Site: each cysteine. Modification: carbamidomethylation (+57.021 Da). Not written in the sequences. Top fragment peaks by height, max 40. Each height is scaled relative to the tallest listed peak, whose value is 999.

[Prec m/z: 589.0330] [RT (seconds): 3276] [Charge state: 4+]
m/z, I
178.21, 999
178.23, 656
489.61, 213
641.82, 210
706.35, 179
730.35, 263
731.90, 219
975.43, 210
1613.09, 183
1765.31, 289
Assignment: TSEATK(gg)MHAPPINMESVHMK (low)
Fragment annotation: {"730.35": "y6", "975.43": "y8", "641.82": "y11²⁺"}

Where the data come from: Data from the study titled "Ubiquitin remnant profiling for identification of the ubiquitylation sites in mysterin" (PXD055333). Taxon: Homo sapiens. Sample details: strain: HEK293T; material: cells; genotype: mysterin RING finger and RZ finger mutant (H4014N/H4509A) overexpression; extract: K-ε-GG ubiquitin remnant peptide enrichment. The sample was digested using trypsin. Instrument used: Orbitrap Fusion Lumos. Fragmentation used: HCD.